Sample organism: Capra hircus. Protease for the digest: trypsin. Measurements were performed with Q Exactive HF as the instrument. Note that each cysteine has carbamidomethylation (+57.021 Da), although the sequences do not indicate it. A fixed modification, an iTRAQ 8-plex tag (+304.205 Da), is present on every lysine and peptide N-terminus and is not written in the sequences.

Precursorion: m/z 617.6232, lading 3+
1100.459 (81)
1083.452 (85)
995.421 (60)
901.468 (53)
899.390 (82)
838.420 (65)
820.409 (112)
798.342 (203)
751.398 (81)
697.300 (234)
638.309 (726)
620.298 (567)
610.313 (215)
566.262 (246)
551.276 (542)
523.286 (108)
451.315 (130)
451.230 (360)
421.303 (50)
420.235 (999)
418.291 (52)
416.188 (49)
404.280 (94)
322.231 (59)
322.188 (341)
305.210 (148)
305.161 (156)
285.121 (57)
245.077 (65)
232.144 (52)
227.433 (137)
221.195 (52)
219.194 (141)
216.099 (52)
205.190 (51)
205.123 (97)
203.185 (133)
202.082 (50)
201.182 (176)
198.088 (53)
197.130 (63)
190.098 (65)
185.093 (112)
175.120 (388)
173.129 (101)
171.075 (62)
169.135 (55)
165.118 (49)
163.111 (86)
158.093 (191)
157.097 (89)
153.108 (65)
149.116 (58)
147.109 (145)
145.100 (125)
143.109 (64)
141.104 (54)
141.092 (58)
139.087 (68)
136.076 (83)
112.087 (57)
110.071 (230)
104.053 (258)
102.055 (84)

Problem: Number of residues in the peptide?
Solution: 13 residues.

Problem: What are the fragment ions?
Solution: 175.120: y1 +R, 322.188: y2 +F, 451.230: y3 +E, 566.262: y4 +D, 697.300: y5 +M, 798.342: y6 +T, 899.390: y7 +T, 1100.459: y9 +SN, 420.235: b1 +D, 551.276: b2 +M, 638.309: b3 +S, 751.398: b4 +I, 838.420: b5 +S, 158.093: y1-NH3, 305.161: y2-NH3, 995.421: y8-H2O, 1083.452: y9-NH3, 620.298: b3-H2O, 820.409: b5-H2O, 523.286: a2, 610.313: a3, 198.088: int(NT-H2O), 202.082: int(SN), 216.099: int(NT), 245.077: int(DE), 102.055: E immonium, 104.053: M immonium, 112.087: R-NH3 immonium, 305.210: intact tag

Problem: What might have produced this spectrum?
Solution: DMSISNTTMDEFR
Est. probability: 99%

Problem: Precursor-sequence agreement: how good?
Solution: The deviation from the calculated m/z of 617.6237 is -0.8 ppm.